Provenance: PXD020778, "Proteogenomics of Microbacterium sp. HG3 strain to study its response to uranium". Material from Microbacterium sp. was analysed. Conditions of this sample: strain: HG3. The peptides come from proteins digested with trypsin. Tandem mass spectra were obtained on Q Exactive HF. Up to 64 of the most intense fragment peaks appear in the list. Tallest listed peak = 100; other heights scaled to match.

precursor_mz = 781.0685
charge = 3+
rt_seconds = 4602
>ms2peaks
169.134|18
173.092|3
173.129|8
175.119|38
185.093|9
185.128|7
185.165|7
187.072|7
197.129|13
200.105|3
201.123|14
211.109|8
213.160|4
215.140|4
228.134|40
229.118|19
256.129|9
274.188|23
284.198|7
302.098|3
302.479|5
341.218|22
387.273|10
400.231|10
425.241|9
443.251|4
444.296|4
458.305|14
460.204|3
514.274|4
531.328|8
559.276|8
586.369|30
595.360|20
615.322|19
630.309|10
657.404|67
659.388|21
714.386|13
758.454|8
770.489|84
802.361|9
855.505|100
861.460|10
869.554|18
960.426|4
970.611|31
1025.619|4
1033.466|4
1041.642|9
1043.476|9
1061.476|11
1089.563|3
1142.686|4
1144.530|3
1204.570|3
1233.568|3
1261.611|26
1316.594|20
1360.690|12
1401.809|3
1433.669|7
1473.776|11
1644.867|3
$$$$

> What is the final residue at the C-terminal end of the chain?
Arginine (R)

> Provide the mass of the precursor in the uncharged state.
It comes to 2340.184 Da, via (m/z − 1.00728) × 3.

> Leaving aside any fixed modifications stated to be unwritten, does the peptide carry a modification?
No modifications to list.

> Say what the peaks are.
175.12 is y_1 +R; 274.19 is y_2 +V; 387.27 is y_3 +I; 444.30 is y_4 +G; 531.33 is y_5 +S; 659.39 is y_6 +Q; 758.45 is y_7 +V; 855.51 is y_8 +P; 1025.62 is y_10 +GL; 229.12 is b_2 +VE; 443.25 is b_4 +IT; 1316.59 is b_13; 211.11 is b_2-H2O; 425.24 is b_4-H2O; 201.12 is a_2; 302.10 is internal DAD

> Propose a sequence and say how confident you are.
VEITVESADADADGLPVQSGIVR
Chance of being right: 0.99

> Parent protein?
FHA domain-containing protein (MLI01_16200, A0A4Y4B4H0, Microbacterium maritypicum), residues 115 to 137.